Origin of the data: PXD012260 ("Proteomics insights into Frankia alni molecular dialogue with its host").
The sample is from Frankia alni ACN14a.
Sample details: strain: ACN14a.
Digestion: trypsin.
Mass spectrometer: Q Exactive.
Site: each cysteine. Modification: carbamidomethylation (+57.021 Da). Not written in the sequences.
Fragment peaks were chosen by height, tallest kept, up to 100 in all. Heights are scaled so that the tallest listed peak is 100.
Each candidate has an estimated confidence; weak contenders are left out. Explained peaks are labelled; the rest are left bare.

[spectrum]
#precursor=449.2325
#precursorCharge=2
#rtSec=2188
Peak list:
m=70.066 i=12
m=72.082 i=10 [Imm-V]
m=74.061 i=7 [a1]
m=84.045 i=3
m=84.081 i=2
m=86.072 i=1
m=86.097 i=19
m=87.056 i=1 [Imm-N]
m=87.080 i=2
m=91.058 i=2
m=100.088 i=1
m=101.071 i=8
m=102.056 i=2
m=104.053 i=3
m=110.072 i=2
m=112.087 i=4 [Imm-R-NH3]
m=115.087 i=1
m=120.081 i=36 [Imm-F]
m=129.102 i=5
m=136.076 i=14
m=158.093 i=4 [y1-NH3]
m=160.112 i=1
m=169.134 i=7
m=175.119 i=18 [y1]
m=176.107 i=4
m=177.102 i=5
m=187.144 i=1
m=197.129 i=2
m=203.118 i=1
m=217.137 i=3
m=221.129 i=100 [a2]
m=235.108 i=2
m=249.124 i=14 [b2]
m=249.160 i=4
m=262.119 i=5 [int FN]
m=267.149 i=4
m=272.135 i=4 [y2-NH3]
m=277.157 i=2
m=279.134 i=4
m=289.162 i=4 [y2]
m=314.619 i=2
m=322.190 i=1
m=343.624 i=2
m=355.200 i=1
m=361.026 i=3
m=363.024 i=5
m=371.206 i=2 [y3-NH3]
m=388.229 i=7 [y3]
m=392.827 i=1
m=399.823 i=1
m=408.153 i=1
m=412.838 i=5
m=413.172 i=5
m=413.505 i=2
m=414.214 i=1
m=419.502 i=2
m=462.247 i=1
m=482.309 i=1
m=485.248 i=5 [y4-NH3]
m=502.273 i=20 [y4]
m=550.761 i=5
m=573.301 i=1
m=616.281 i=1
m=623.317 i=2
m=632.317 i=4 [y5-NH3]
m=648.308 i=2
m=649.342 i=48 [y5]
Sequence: TFFNVNR
Confidence: 0.99
Elemental formula: C41H60N12O11
Monoisotopic mass: 896.4505 Da
Precursor error: -0.0 ppm
Bonds covered: 5 of 6
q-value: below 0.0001
From protein: Aminodeoxyfutalosine synthase (mqnE, Q0RRZ0)
Position in protein: 60-66
Precursor neutral mass: 896.450 Da
Order not fixed by the main ion series: T1-F2